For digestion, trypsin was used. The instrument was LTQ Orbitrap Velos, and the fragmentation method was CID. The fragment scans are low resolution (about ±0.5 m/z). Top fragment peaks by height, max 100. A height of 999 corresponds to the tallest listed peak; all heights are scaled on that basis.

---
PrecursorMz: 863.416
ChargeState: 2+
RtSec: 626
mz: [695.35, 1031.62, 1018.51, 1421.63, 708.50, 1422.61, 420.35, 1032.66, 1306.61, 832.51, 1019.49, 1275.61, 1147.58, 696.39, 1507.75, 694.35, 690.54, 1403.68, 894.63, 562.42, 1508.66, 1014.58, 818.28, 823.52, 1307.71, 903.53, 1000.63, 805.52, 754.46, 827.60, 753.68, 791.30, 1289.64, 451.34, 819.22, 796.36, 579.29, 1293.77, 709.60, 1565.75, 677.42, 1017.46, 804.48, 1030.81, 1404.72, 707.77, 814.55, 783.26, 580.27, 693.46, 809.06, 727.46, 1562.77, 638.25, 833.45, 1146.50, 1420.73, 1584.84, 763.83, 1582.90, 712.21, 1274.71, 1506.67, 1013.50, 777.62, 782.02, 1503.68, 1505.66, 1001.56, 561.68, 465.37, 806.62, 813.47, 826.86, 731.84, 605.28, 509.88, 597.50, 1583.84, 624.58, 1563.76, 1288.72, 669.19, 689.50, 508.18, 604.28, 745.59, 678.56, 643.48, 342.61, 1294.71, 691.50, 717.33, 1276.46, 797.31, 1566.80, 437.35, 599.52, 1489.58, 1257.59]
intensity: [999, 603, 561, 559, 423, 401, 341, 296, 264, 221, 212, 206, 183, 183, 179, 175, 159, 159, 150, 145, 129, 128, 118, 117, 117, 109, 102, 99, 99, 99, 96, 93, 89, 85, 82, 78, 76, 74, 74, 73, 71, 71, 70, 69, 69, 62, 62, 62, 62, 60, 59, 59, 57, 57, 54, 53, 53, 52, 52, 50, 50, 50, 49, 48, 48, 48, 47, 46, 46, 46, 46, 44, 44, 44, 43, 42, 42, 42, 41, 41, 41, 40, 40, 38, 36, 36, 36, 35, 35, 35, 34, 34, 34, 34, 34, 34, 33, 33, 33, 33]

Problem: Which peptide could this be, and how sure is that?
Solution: [iTRAQ8plex]-DC[Carbamidomethyl]DHADEQK[iTRAQ8plex]
P(correct): 99%

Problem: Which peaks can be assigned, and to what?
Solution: b1 420.35, y1 451.34, y2-NH3 or b2-H2O 562.42, b3-H2O 677.42, b3-H2O isotope 678.56, y3-H2O 690.54, b3 695.35, b3 isotope 696.39, y3 708.50, y3 isotope 709.60, a4 804.48, y4-H2O 805.52, y4-H2O isotope 806.62, y4 823.52, b4 832.51, b4 isotope 833.45, y5 894.63, b5 903.53, b6-H2O 1000.63, b6-H2O isotope 1001.56, y6-NH3 1014.58, b6 1018.51, b6 isotope 1019.49, y6 1031.62, y6 isotope 1032.66, b7 1147.58, b8-H2O 1257.59, b8 1275.61, b8 isotope 1276.46, y8-H2O 1288.72, y8-NH3 1289.64, y8 1306.61, y8 isotope 1307.71

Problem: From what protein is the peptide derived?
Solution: CCHC-type zinc finger nucleic acid binding protein (Cnbp, P62634, Rattus norvegicus), residues 110 to 118 (not unique: other genes encoding it, 1).

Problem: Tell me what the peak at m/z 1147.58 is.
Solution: The peak at m/z 1147.58 is b7: the first 7 residues (DCDHADE), charge 1+.

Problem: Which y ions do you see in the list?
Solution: y1, y3, y4, y5, y6 and y8.